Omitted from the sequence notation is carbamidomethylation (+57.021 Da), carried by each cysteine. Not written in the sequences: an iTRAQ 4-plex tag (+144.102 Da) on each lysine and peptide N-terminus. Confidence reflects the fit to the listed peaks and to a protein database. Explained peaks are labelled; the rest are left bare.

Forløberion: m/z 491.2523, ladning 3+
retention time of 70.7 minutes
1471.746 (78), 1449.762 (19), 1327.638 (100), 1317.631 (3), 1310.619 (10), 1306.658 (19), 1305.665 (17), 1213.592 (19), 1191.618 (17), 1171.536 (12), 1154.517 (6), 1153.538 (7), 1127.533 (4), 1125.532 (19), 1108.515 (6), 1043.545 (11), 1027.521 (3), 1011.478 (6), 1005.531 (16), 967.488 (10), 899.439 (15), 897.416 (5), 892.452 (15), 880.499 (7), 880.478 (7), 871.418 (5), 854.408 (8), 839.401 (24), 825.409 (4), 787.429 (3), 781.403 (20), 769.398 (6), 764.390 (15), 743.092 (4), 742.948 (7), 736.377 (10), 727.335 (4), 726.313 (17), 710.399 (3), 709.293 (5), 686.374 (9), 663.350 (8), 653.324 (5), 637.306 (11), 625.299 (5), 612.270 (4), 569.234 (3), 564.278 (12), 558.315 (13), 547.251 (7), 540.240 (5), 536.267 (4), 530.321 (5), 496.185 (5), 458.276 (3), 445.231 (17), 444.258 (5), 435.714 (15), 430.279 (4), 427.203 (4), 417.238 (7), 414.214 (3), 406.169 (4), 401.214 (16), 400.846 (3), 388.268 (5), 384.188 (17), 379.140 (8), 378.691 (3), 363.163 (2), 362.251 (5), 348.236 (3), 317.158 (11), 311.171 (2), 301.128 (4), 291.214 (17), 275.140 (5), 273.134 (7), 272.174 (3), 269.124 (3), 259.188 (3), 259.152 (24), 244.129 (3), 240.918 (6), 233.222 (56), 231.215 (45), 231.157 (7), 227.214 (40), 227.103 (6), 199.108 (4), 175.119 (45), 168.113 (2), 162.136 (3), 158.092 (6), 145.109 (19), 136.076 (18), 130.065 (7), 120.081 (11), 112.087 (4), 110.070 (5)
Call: no peptide assigned
Neutral mass: 1470.735 Da

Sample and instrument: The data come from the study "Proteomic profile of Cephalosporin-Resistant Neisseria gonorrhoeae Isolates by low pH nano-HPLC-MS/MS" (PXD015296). The analysed material came from Neisseria gonorrhoeae. Conditions of this sample: material: cells; medium: GC agar; time: 20 h growth; extract: whole-cell lysate, tryptic peptides; itraq channels: reference strain ATCC 49226 (114) and three cephalosporin-resistant clinical isolates (115, 116, 117). The digesting enzyme was trypsin. The instrument in this experiment was Q Exactive.